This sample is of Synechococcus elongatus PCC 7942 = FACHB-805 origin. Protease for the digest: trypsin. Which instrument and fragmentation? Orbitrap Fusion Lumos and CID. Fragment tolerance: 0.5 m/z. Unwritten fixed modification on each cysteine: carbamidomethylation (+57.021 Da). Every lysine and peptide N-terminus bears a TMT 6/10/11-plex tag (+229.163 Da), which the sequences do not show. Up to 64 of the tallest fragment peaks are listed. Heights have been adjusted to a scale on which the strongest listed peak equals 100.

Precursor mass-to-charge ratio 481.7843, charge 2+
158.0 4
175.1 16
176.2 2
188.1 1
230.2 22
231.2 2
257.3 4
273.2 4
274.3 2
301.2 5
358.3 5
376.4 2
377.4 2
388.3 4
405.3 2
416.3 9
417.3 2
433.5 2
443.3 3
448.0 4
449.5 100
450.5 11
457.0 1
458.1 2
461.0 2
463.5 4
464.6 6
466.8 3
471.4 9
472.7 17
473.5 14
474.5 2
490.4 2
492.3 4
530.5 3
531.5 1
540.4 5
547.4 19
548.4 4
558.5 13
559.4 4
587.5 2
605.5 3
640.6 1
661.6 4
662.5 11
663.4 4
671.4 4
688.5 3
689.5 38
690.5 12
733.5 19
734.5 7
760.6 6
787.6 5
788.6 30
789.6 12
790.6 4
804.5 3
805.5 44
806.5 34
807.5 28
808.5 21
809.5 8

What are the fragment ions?
* 175.1 = y1 +R
* 405.3 = y3 +MV
* 492.3 = y4 +S
* 605.5 = y5 +I
* 662.5 = y6 +G
* 358.3 = b2 +AG
* 471.4 = b3 +I
* 558.5 = b4 +S
* 689.5 = b5 +M
* 788.6 = b6 +V
* 257.3 = y2-17
* 388.3 = y3-17
* 540.4 = b4-18
* 671.4 = b5-18
* 273.2 = a1
* 443.3 = a3
* 760.6 = a6
* 472.7 = prec-18^2
* 559.4 = b4 isotope
* 663.4 = y6 isotope
* 690.5 = b5 isotope
* 789.6 = b6 isotope

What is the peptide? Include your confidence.
AGISMVR (prob. 0.99)